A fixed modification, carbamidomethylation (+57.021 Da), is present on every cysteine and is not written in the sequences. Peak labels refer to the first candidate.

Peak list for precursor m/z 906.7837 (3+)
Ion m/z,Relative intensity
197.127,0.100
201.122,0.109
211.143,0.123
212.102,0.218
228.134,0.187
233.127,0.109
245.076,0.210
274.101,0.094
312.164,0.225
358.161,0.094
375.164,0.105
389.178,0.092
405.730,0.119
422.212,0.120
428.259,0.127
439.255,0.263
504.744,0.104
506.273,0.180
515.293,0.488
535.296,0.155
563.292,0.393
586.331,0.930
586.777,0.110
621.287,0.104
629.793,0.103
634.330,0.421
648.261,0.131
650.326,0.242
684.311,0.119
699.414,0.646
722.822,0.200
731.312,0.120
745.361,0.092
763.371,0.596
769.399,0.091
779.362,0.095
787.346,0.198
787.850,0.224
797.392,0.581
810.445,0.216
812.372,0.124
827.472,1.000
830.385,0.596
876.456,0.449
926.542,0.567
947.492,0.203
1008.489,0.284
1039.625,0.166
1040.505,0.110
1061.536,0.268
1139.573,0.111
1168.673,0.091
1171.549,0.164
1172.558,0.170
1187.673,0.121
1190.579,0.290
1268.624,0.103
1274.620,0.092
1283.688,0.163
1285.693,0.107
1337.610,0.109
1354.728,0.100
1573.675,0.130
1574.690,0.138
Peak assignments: 830.385 is b8 | 763.371 is y7 | 876.456 is y8 | 634.330 is y6 | 563.292 is y5 | 1190.579 is y11 | 1061.536 is y10 | 439.255 is EVPI internal | 947.492 is y9 | 506.273 is y4 | 1172.558 is y11-H2O | 812.372 is b8-H2O | 731.312 is b7 | 1337.610 is y12 | 1268.624 is b12 | 745.361 is y7-H2O | 389.178 is GPAY internal
Possible identities:
1. ATEGKDEVPILDLM(+15.99)ENAIEAGPAYR	99%
Modified residues: oxidation on M14 | Formula: C117H188N30O42S | Calculated mass: 2717.3218 Da | Backbone bonds with an ion: 12 of 24 | Taxon: Phaeodactylum tricornutum | Measured neutral mass: 2717.329 Da

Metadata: The sample derives from Phaeodactylum tricornutum. The enzyme used for digestion was trypsin. Source instrument: Q Exactive Plus.